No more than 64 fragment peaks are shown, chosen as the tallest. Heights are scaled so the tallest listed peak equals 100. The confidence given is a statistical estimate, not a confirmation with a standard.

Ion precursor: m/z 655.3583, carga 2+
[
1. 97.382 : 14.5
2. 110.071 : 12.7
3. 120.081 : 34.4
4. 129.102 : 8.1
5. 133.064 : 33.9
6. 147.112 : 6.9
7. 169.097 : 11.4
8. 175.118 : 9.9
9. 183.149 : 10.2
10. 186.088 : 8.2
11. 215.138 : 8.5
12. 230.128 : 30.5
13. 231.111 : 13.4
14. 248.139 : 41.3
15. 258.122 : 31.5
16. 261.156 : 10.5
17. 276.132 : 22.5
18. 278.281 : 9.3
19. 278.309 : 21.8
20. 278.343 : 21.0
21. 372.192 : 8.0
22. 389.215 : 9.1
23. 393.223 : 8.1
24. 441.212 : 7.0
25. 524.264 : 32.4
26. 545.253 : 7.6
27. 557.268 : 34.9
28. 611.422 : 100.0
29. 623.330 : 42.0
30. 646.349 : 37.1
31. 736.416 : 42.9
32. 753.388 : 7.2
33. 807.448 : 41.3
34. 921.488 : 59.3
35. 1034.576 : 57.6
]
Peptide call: QFLNALVMAFR 99%
Elemental formula: C61H96N16O14S | Explained intensity: 62% | Protein match: Periodic tryptophan protein 2 (PWP2, P25635) | Residues: 734-744 | Taxon: Saccharomyces cerevisiae | Precursor neutral mass: 1308.702 Da | Order not fixed by the main ion series: Q1-F2, A9-F10
Fragment annotation: 120.08 Imm-F | 175.12 y(1) | 186.09 int NA | 248.14 a(2) | 258.12 b(2)-H2O | 261.16 int FL | 276.13 b(2) | 372.19 b(3)-NH3 | 389.22 b(3) | 393.22 y(3) | 524.26 y(4) | 557.27 b(5)-NH3 | 623.33 y(5) | 646.35 parent-H2O++ | 736.42 y(6) | 807.45 y(7) | 921.49 y(8) | 1034.58 y(9)

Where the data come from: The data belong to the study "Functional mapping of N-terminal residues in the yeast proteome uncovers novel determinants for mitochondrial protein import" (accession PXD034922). Sample organism: Saccharomyces cerevisiae. Recorded for this sample: strain: BY4741; material: cells; genotype: NAT3-protein A tagged; treatment: bait Nat3p (NatB); extract: IgG affinity purification of translating ribosomes (sel-TRAP). For digestion, trypsin was used. Spectra from Q Exactive, fragmentation method HCD.